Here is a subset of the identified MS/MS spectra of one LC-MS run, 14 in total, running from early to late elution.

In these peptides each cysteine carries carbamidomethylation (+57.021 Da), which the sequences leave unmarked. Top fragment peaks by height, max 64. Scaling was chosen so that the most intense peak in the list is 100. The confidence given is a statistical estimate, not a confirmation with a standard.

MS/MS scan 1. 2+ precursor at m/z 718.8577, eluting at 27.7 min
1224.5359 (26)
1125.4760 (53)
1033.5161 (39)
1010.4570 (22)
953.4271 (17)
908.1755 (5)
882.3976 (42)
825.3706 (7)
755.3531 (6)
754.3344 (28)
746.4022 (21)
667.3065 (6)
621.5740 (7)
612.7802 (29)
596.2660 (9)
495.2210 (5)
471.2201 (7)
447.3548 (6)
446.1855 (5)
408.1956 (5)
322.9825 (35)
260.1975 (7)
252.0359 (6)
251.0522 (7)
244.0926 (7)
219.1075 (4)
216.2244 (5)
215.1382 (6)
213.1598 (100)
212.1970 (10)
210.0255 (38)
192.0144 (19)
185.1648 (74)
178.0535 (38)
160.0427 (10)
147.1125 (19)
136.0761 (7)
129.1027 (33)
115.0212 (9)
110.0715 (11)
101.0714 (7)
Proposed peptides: {"IVVN[Deamidated]GAGASATSCTK": 0.90}
PTMs: deamidation on N4 | Formula: C58H101N17O23S | Precursor error: +2.2 ppm
Fragment matches: 129.1027 -> y1-H2O; 147.1125 -> y1; 185.1648 -> a2; 213.1598 -> b2; 244.0926 -> internal N[Deamidated]GA; 408.1956 -> y3; 495.2210 -> y4; 596.2660 -> y5; 612.7802 -> y13^2; 667.3065 -> y6; 754.3344 -> y7; 825.3706 -> y8; 882.3976 -> y9; 953.4271 -> y10; 1010.4570 -> y11; 1125.4760 -> y12; 1224.5359 -> y13

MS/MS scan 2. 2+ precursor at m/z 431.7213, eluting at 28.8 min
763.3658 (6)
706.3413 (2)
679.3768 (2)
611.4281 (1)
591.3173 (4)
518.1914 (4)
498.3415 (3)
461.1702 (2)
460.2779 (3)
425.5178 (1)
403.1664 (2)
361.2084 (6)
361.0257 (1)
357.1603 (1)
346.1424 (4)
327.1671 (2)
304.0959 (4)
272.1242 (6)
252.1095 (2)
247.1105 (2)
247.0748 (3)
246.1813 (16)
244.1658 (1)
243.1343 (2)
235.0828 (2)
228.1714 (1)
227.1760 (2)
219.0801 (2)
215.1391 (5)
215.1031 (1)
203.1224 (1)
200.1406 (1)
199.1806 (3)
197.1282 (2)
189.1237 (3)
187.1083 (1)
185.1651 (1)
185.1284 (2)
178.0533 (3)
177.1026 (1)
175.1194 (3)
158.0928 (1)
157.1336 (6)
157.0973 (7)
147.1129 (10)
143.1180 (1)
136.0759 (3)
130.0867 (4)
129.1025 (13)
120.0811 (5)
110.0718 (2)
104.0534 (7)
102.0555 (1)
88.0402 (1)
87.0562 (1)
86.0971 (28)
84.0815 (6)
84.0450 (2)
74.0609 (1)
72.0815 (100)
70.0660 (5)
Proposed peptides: {"VGDMVDVK": 0.99}
PTMs: none | Formula: C36H63N9O13S | Precursor error: +1.7 ppm
Fragment matches: 72.0815 -> immonium V; 84.0815 -> immonium K-NH3; 88.0402 -> immonium D; 104.0534 -> immonium M; 129.1025 -> a2; 130.0867 -> y1-NH3; 147.1129 -> y1; 157.0973 -> b2; 187.1083 -> internal VD-CO; 215.1031 -> internal VD; 219.0801 -> internal DM-CO; 228.1714 -> y2-H2O; 246.1813 -> y2; 247.0748 -> internal DM; 272.1242 -> b3; 304.0959 -> internal GDM; 346.1424 -> internal DMV; 361.2084 -> y3; 403.1664 -> b4; 460.2779 -> y4; 461.1702 -> internal DMVD; 591.3173 -> y5; 706.3413 -> y6; 763.3658 -> y7

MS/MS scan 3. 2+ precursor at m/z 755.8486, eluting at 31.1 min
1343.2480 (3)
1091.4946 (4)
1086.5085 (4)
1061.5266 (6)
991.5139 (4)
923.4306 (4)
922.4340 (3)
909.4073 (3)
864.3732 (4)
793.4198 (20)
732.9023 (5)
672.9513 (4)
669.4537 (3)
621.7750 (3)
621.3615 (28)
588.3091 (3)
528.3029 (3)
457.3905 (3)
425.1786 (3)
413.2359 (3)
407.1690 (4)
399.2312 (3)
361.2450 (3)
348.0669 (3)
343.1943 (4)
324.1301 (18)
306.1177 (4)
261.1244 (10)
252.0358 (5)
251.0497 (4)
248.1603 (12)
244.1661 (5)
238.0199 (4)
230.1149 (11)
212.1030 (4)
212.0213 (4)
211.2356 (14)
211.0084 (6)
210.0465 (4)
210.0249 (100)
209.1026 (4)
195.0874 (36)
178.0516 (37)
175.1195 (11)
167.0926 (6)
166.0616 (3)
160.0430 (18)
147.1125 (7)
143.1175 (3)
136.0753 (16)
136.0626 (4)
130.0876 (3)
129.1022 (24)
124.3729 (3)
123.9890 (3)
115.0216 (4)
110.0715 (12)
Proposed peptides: {"GHETYGEDPYLTK at M+1": 0.98}
PTMs: none | Formula: C67H96N16O24
Fragment matches: 110.0715 -> immonium H; 129.1022 -> y1-H2O; 130.0876 -> y1-NH3; 136.0753 -> immonium Y; 147.1125 -> y1; 167.0926 -> a2; 195.0874 -> b2; 248.1603 -> y2; 306.1177 -> b3-H2O; 324.1301 -> b3; 361.2450 -> y3; 407.1690 -> b4-H2O; 425.1786 -> b4; 621.3615 -> y5

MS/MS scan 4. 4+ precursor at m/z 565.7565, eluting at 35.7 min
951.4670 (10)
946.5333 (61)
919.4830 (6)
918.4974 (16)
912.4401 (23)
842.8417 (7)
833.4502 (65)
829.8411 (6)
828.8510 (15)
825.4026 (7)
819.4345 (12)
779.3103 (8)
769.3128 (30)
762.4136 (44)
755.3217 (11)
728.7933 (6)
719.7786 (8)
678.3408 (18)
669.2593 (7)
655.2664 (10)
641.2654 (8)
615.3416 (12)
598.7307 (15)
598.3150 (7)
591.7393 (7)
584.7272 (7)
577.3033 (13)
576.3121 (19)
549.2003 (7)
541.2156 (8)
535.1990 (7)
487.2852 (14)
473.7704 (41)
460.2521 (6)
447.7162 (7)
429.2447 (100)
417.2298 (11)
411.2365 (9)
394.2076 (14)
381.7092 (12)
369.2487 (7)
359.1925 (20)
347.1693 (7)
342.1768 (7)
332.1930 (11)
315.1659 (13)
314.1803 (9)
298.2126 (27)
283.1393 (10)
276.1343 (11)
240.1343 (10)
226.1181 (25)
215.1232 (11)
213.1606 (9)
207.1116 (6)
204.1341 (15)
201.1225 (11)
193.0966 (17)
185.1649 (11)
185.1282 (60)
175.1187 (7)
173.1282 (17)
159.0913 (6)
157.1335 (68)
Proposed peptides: {"VTGCNTEHHCIGGGGFFPQGK": 0.90}
PTMs: only the fixed ones | Formula: C96H142N30O30S2 | Precursor error: +0.9 ppm
Fragment matches: 173.1282 -> a2; 201.1225 -> b2; 204.1341 -> y2; 215.1232 -> y4^2; 240.1343 -> b3-H2O; 283.1393 -> internal PQG; 314.1803 -> y3-H2O; 315.1659 -> y3-NH3; 332.1930 -> y3; 411.2365 -> y4-H2O; 429.2447 -> y4; 576.3121 -> y5; 598.7307 -> b10^2; 655.2664 -> b11^2; 769.3128 -> b15^2; 842.8417 -> b16^2; 951.4670 -> y10

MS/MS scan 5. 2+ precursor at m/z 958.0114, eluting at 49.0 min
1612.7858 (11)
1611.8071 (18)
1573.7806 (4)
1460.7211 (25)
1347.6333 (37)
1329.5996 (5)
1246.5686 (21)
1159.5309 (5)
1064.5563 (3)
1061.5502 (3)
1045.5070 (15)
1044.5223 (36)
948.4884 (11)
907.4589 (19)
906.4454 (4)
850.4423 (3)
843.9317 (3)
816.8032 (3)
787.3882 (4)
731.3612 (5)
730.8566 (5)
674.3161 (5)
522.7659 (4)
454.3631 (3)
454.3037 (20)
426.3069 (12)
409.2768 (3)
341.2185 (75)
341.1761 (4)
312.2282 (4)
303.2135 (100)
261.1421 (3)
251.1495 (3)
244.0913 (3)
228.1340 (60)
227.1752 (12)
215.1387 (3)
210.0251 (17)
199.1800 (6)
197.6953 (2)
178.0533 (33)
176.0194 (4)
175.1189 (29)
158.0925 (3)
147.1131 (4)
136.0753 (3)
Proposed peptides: {"LNLIITSDHGMTTVDKR at M+1": 0.99}
PTMs: none | Formula: C81H140N24O27S
Fragment matches: 158.0925 -> y1-NH3; 175.1189 -> y1; 199.1800 -> internal LI-CO; 215.1387 -> internal IT; 227.1752 -> internal LI; 228.1340 -> b2; 303.2135 -> y2; 341.2185 -> b3; 426.3069 -> a4; 454.3037 -> b4; 522.7659 -> y9^2; 674.3161 -> y12^2; 730.8566 -> y13^2; 731.3612 -> y13^2 isotope; 787.3882 -> y14^2; 843.9317 -> y15^2; 850.4423 -> y7; 907.4589 -> y8; 948.4884 -> parent-H2O^2; 1044.5223 -> y9; 1064.5563 -> b10; 1159.5309 -> y10; 1246.5686 -> y11; 1329.5996 -> y12-H2O; 1347.6333 -> y12; 1460.7211 -> y13; 1573.7806 -> y14; 1611.8071 -> b15

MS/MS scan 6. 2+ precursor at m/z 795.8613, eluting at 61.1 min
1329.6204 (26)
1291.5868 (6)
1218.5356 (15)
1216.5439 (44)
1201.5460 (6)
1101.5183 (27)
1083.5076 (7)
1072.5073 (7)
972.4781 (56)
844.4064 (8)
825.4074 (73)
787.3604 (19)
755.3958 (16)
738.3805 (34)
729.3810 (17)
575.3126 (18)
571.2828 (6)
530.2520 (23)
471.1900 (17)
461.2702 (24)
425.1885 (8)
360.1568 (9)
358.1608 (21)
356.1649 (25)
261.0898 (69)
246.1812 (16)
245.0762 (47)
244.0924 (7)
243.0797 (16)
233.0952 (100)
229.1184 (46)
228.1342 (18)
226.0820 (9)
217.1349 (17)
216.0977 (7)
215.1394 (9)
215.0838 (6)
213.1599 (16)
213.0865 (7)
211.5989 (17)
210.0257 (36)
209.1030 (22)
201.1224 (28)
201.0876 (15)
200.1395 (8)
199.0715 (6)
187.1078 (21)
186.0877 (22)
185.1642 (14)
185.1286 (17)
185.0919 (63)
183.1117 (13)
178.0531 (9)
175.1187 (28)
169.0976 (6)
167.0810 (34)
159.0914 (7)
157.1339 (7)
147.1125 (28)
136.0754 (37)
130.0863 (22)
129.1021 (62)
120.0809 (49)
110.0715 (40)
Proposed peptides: {"EMLDEFSYNSQVK at M+1": 0.99}
PTMs: none | Formula: C69H104N16O25S
Fragment matches: 120.0809 -> immonium F; 129.1021 -> y1-H2O; 130.0863 -> y1-NH3; 136.0754 -> immonium Y; 147.1125 -> y1; 200.1395 -> internal QV-CO; 201.1224 -> internal LD-CO; 216.0977 -> internal SQ; 228.1342 -> internal QV; 229.1184 -> internal LD; 233.0952 -> a2; 243.0797 -> b2-H2O; 245.0762 -> internal DE; 246.1812 -> y2; 261.0898 -> b2; 356.1649 -> b3-H2O; 358.1608 -> internal LDE; 360.1568 -> internal MLD; 461.2702 -> y4; 471.1900 -> b4-H2O; 575.3126 -> y5; 738.3805 -> y6; 825.4074 -> y7; 972.4781 -> y8; 1083.5076 -> y9-H2O; 1101.5183 -> y9; 1216.5439 -> y10; 1329.6204 -> y11

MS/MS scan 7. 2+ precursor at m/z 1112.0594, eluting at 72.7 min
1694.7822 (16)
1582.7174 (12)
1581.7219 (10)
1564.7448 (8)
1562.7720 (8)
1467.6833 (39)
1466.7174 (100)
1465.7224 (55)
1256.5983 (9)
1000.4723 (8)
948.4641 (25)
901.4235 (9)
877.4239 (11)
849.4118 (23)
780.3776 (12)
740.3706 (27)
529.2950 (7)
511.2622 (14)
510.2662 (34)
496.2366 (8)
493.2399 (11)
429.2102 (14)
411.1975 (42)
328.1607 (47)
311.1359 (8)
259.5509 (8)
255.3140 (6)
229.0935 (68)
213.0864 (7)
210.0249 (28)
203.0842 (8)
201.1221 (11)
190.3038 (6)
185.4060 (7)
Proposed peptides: {"NNVTVLDPSSITEAGQVDAYK at M+2": 0.90}
PTMs: none | Formula: C95H153N25O36
Fragment matches: 201.1221 -> internal VT; 213.0864 -> internal DP; 229.0935 -> b2; 311.1359 -> b3-NH3; 328.1607 -> b3; 411.1975 -> b4-H2O; 429.2102 -> b4; 496.2366 -> y4; 510.2662 -> b5-H2O; 780.3776 -> y7; 1465.7224 -> y14; 1466.7174 -> y14 isotope

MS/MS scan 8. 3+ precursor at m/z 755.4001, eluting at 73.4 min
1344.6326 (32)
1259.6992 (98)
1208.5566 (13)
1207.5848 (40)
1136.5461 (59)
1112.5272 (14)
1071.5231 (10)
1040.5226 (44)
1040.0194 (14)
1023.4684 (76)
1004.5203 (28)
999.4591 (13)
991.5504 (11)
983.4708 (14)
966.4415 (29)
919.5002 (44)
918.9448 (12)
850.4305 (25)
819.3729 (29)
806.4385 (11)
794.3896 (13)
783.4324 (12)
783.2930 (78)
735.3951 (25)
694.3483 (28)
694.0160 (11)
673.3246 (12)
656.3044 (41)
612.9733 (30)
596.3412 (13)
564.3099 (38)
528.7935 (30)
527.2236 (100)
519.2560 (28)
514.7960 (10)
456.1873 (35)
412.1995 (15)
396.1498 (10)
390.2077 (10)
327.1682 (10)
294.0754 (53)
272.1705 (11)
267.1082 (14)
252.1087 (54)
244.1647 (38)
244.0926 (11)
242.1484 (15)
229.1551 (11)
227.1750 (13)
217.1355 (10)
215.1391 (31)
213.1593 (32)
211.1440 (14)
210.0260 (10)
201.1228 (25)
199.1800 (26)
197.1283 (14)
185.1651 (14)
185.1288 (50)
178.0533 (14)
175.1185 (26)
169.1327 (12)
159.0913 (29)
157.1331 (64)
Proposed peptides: {"AIIEHEILHALGFYHEQSR at M+1": 0.90}
PTMs: none | Formula: C103H155N29O29
Fragment matches: 157.1331 -> a2; 175.1185 -> y1; 185.1288 -> b2; 242.1484 -> internal ALG; 390.2077 -> y3; 396.1498 -> internal EHE; 519.2560 -> y4; 528.7935 -> b9^2; 564.3099 -> b5; 656.3044 -> y5; 806.4385 -> b7; 819.3729 -> y6; 850.4305 -> y14^2; 966.4415 -> y7; 983.4708 -> y16^2; 1023.4684 -> y8; 1040.0194 -> y17^2; 1040.5226 -> y17^2 isotope; 1136.5461 -> y9; 1207.5848 -> y10; 1344.6326 -> y11

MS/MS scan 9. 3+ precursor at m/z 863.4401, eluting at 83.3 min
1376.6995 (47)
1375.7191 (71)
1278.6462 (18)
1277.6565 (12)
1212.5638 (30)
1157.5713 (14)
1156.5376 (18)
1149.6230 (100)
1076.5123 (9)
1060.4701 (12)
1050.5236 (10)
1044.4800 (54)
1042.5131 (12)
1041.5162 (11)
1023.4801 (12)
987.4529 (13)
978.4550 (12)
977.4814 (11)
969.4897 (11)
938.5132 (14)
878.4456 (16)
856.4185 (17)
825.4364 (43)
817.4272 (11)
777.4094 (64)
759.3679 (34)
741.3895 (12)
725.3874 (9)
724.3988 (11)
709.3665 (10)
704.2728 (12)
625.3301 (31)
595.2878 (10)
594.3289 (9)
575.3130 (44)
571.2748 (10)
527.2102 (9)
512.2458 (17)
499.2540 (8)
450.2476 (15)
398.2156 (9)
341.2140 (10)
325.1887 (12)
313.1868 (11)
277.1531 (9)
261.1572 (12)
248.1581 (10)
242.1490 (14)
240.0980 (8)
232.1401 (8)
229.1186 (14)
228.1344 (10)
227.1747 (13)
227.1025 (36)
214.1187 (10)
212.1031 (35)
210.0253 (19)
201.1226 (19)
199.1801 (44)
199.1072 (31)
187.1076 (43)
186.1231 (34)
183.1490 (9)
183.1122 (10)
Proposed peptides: {"FLHTLEDMGPAPEPNLTVLYSSR at M+1": 0.99}
PTMs: none | Formula: C116H179N29O36S
Fragment matches: 183.1122 -> internal TV-H2O; 199.1072 -> internal PE-CO; 201.1226 -> internal TV; 212.1031 -> internal PN; 227.1025 -> internal PE; 228.1344 -> internal NL; 261.1572 -> b2; 277.1531 -> internal LY; 398.2156 -> b3; 512.2458 -> y4; 571.2748 -> b10^2; 575.3130 -> y10^2; 594.3289 -> b5-H2O; 625.3301 -> y5; 724.3988 -> y6; 741.3895 -> b6; 759.3679 -> b14-H2O^2; 825.4364 -> y7; 856.4185 -> b7; 938.5132 -> y8; 987.4529 -> b8; 1044.4800 -> b9; 1149.6230 -> y10; 1212.5638 -> b11; 1278.6462 -> y11; 1375.7191 -> y12

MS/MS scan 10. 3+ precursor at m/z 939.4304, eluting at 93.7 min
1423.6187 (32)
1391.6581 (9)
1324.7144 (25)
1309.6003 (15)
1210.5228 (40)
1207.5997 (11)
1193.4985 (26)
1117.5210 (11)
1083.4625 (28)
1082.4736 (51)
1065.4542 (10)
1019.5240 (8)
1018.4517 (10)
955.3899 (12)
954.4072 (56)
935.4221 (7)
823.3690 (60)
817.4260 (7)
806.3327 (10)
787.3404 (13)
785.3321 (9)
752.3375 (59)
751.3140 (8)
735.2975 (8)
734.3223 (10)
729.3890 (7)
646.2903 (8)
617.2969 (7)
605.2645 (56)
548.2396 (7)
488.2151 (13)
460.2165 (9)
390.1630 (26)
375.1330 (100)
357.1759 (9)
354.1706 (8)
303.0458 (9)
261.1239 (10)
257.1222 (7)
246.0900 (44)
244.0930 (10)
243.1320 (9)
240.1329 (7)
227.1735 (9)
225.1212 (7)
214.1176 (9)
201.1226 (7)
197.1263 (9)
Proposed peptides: {"MNEIPYEWGTAVNVQQMAFGNSGDR at M+2": 0.99}
PTMs: none | Formula: C121H180N34O40S2
Fragment matches: 214.1176 -> internal VN; 225.1212 -> internal EI-H2O; 243.1320 -> internal EI; 244.0930 -> internal NE; 246.0900 -> b2; 257.1222 -> internal QQ; 261.1239 -> internal PY; 357.1759 -> internal NEI; 375.1330 -> b3; 390.1630 -> internal PYE; 488.2151 -> b4; 548.2396 -> y5; 605.2645 -> y6; 646.2903 -> y12-H2O^2; 734.3223 -> y7-H2O; 735.2975 -> y7-NH3; 752.3375 -> y7; 806.3327 -> y8-NH3; 823.3690 -> y8; 954.4072 -> y9; 1065.4542 -> y10-NH3; 1082.4736 -> y10; 1193.4985 -> y11-NH3; 1210.5228 -> y11; 1309.6003 -> y12; 1423.6187 -> y13

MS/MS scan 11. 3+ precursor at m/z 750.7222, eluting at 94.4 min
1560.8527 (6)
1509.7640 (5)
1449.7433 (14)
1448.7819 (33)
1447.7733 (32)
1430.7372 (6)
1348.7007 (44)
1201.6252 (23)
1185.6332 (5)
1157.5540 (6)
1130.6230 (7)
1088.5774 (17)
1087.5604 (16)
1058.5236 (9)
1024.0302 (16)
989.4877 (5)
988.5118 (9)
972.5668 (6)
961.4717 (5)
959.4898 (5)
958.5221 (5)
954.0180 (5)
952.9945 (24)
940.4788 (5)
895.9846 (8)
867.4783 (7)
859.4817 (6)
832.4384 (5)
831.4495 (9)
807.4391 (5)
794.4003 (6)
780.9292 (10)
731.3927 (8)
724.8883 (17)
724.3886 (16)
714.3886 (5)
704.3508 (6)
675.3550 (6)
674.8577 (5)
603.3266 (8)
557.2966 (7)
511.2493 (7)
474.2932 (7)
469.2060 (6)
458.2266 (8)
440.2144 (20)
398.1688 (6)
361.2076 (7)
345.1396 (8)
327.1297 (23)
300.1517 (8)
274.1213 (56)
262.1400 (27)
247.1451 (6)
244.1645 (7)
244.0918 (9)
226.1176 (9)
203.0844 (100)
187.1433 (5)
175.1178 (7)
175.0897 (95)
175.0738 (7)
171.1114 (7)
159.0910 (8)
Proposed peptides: {"AMAAN[Deamidated]GATIVFNDIKQELVDK at M+1": 0.90}
PTMs: deamidation on N5 | Formula: C98H161N25O33S
Fragment matches: 175.0897 -> a2; 203.0844 -> b2; 244.0918 -> internal AN[Deamidated]G; 262.1400 -> y2; 274.1213 -> b3; 345.1396 -> internal N[Deamidated]GAT; 361.2076 -> y3; 474.2932 -> y4; 603.3266 -> y5; 674.8577 -> y11^2; 675.3550 -> y11^2 isotope; 724.3886 -> y12^2; 724.8883 -> y12^2 isotope; 731.3927 -> y6; 780.9292 -> y13^2; 831.4495 -> y14^2; 859.4817 -> y7; 952.9945 -> y17^2; 972.5668 -> y8; 988.5118 -> y18^2; 1024.0302 -> y19^2; 1201.6252 -> y10; 1348.7007 -> y11; 1430.7372 -> y12-NH3; 1447.7733 -> y12; 1448.7819 -> y12 isotope; 1560.8527 -> y13

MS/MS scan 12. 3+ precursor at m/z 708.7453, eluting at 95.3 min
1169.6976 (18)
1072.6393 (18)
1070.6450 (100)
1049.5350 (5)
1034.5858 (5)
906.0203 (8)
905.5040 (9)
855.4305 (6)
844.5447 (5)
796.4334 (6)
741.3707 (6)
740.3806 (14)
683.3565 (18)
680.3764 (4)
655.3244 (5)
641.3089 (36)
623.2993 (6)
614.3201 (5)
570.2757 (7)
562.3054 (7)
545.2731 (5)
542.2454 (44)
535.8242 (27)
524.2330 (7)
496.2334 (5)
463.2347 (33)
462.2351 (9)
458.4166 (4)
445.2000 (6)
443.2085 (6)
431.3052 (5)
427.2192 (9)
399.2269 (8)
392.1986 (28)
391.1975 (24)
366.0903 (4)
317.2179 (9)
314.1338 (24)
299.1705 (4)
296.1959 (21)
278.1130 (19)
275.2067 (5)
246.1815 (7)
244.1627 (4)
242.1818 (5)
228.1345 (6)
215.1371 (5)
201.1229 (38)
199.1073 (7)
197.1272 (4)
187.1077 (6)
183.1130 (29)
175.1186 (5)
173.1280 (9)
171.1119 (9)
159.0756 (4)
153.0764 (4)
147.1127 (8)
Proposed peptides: {"VTIPTDLDVVPETLEILKK at M+1": 0.90}
PTMs: none | Formula: C97H167N21O31
Fragment matches: 147.1127 -> y1; 173.1280 -> a2; 183.1130 -> b2-H2O; 201.1229 -> b2; 275.2067 -> y2; 296.1959 -> b3-H2O; 314.1338 -> internal PTD; 427.2192 -> internal IPTD; 443.2085 -> internal DLDV; 535.8242 -> y9^2; 542.2454 -> internal PTDLD; 570.2757 -> internal PETLE; 641.3089 -> internal PTDLDV; 683.3565 -> internal PETLEI; 844.5447 -> y7; 855.4305 -> b8; 905.5040 -> y16^2; 1070.6450 -> y9; 1169.6976 -> y10

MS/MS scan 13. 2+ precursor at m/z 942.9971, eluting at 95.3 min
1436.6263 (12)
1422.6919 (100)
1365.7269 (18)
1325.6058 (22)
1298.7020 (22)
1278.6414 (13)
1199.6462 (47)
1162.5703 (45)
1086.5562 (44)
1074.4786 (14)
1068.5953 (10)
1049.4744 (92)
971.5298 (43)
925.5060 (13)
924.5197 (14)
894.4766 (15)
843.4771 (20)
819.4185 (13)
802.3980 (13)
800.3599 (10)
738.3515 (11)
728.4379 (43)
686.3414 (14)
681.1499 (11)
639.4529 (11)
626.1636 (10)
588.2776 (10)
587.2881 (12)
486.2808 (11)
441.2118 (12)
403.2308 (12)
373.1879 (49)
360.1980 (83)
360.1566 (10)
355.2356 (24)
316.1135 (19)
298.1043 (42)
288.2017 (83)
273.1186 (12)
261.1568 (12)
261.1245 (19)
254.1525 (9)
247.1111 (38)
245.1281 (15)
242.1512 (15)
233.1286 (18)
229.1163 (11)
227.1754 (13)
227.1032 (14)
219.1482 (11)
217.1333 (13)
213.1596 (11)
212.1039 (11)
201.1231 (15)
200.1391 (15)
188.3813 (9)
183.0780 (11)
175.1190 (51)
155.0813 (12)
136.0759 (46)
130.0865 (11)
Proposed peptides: {"VDPFQVLDQN[Deamidated]GVGQLVR": 0.90}
PTMs: deamidation on N10 | Formula: C83H133N23O27 | Precursor error: +2.9 ppm
Fragment matches: 175.1190 -> y1; 360.1566 -> internal DPF; 373.1879 -> internal PFQ; 441.2118 -> b4-H2O; 587.2881 -> b5; 686.3414 -> b6; 728.4379 -> y7; 843.4771 -> y8; 971.5298 -> y9; 1086.5562 -> y10; 1199.6462 -> y11; 1298.7020 -> y12

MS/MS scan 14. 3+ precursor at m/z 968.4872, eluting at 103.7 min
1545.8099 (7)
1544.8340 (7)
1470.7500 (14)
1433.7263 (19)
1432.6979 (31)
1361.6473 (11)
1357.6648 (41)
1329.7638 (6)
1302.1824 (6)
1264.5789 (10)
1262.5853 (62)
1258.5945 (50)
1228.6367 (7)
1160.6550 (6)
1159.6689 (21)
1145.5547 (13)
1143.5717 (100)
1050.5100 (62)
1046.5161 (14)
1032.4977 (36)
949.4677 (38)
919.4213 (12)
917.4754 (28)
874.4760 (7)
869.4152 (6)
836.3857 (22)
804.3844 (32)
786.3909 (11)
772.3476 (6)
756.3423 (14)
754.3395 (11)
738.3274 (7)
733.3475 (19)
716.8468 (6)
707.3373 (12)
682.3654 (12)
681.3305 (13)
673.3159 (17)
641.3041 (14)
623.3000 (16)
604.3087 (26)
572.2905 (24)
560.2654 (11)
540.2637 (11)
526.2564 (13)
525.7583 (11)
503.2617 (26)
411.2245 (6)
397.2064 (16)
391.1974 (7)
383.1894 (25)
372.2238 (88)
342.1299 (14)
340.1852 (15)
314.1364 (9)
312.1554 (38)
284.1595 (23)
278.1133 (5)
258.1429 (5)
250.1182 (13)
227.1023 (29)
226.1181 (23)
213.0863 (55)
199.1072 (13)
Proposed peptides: {"YPIADFEITPDVAIVDPELAETMPQK at M+1": 0.98}
PTMs: none | Formula: C132H204N28O43S
Fragment matches: 199.1072 -> internal TP; 213.0863 -> internal PD; 226.1181 -> internal PQ; 227.1023 -> internal PE; 258.1429 -> y2-NH3; 312.1554 -> internal PDV; 314.1364 -> internal TPD; 340.1852 -> internal PEL; 342.1299 -> internal DPE; 372.2238 -> y3; 383.1894 -> internal PDVA; 397.2064 -> internal PIAD; 411.2245 -> internal PELA; 503.2617 -> y4; 540.2637 -> internal PELAE; 560.2654 -> b5; 572.2905 -> y10^2; 604.3087 -> y5; 673.3159 -> internal PIADFE; 707.3373 -> b6; 733.3475 -> y6; 786.3909 -> y7-H2O; 804.3844 -> y7; 836.3857 -> b7; 917.4754 -> y8; 949.4677 -> b8; 1032.4977 -> b9-H2O; 1046.5161 -> y9; 1050.5100 -> b9; 1143.5717 -> y10; 1258.5945 -> y11; 1262.5853 -> b11; 1357.6648 -> y12; 1361.6473 -> b12; 1432.6979 -> b13; 1470.7500 -> y13; 1545.8099 -> b14

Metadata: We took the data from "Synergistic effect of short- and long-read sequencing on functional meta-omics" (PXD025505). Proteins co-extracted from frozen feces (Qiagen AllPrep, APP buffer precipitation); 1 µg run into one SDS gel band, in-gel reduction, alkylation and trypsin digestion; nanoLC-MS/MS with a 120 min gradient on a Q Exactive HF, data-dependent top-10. The sample: organism: human gut metagenome; material: feces; clinical group: healthy; extract: protein fraction from sequential DNA/RNA/protein extraction, in-gel tryptic digest. Digestion protease: trypsin. Instrument | Q Exactive HF.